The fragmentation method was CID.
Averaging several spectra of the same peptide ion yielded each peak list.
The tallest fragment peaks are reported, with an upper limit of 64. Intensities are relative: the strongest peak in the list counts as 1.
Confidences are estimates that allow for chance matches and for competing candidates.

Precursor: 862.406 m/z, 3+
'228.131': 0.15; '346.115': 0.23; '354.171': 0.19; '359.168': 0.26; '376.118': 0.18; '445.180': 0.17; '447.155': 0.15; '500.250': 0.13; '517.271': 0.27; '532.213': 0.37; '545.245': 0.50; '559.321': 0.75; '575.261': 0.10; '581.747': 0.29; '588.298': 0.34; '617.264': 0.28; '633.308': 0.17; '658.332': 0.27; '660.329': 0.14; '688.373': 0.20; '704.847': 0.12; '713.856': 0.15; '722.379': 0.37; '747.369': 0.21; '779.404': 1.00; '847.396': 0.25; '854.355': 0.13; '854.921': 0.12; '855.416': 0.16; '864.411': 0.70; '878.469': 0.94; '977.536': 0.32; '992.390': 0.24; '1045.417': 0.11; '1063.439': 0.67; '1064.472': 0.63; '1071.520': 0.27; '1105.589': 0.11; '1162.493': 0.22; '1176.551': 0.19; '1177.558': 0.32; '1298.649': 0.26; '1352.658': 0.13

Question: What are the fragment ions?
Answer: y_5 559.32, y_6 +Y 722.38, y_7 +G 779.40, y_8 +V 878.47, y_9 +V 977.54, y_10 +Q 1105.59, y_11(2+) +C[Carbamidomethyl] 633.31, y_12 +S 1352.66, y_21(3+) 747.37, b_3 +NAC[Carbamidomethyl] 346.12, b_4 +V 445.18, b_5 +S 532.21, b_9 992.39, b_10 +A 1063.44, b_11 +V 1162.49, b_10-H2O 1045.42, internal QV 228.13, internal SC[Carbamidomethyl]Q 376.12, internal ASC[Carbamidomethyl]Q 447.16

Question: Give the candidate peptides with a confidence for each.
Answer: NAC[Carbamidomethyl]VSTTEEAVASC[Carbamidomethyl]QVVGYPAMIK
Estimated probability: 99%